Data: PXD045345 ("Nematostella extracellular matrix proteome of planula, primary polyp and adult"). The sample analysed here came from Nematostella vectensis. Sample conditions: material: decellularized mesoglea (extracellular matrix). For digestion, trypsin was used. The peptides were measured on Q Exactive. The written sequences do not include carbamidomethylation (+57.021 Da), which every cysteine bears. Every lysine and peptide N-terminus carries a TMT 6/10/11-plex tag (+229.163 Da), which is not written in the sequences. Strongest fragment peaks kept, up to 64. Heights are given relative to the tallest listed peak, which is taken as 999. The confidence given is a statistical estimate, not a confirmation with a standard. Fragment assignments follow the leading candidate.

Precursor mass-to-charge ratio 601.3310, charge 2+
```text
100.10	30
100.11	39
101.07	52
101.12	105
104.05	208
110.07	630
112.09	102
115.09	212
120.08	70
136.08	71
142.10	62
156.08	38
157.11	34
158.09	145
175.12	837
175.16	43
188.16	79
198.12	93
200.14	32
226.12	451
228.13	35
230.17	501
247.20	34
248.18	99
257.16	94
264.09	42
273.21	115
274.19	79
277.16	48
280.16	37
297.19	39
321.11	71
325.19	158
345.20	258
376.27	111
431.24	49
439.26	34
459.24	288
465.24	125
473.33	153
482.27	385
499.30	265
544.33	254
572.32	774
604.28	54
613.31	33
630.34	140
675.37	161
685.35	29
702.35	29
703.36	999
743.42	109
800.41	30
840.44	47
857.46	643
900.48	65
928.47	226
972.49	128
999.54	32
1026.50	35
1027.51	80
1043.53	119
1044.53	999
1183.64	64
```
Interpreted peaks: y1 +R 175.12, y2 +V 274.19, y4 +PQ 499.30, y5 +M 630.34, y6 +L 743.42, y7 +N 857.46, b1 +D 345.20, b2 +N 459.24, b3 +L 572.32, b4 +M 703.36, b5 +P 800.41, b6 +Q 928.47, y1-H2O 157.11, y1-NH3 158.09, y2-NH3 257.16, y4-NH3 482.27, y5-NH3 613.31, y7-NH3 840.44, b4-H2O 685.35, a2 431.24, a3 544.33, a4 675.37, a6 900.48, int. PQ-CO 198.12, int. NL-CO 200.14, int. PQ 226.12, int. NL 228.13, int. PQV 325.19, imm Q 101.07, imm M 104.05, imm R-NH3 112.09, whole tag 230.17
Hits:
- DNLMPQVR	0.99
Molecular formula: C48[13C]4H89N14[15N]O15S; Calculated monoisotopic mass: 1200.6488 Da; Share of listed intensity explained: 66%; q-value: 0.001; Protein match: Uncharacterized protein (NEMVEDRAFT_v1g240030, A7RQV5); Protein's organism: Nematostella vectensis; Measured neutral mass: 1200.647 Da; Order not fixed by the main ion series: none